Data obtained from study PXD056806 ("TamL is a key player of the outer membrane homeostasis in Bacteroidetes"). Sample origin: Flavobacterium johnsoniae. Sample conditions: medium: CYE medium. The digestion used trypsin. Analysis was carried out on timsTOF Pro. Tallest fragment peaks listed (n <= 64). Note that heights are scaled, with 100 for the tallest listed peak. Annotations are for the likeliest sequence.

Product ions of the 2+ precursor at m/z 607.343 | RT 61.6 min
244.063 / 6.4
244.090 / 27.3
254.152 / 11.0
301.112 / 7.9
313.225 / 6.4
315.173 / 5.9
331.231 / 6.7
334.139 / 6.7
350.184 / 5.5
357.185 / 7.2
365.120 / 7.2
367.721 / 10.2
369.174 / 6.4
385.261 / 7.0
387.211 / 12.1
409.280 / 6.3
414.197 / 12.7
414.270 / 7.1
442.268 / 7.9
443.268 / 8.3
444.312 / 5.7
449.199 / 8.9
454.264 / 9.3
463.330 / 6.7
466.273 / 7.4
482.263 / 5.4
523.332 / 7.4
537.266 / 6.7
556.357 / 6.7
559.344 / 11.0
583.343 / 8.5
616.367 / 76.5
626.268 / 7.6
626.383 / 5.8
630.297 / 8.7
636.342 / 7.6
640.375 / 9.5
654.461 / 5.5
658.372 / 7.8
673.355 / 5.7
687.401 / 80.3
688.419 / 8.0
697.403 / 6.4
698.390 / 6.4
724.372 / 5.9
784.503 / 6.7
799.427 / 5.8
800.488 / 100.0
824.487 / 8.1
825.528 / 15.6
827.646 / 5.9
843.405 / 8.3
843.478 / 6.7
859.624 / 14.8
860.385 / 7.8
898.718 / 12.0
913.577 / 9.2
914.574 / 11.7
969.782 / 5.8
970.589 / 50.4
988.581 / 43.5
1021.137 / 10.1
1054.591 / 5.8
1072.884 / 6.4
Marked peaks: y(3) +LAK 331.231, y(5) +VE 559.344, y(6) +G 616.367, y(7) +A 687.401, y(8) +I 800.488, y(9) +I 913.577, y(10) +G 970.589, b(2) +DQ 244.090, b(3) +G 301.112, b(4) +I 414.197, y(3)-H2O 313.225, y(4)-H2O 442.268
Interpretation: DQGIIAGVELAK, 99%
Mods: none; Bonds covered: 7 of 11; Observed mass: 1212.671 Da; Order taken from the database: D1-Q2, V8-E9, L10-K12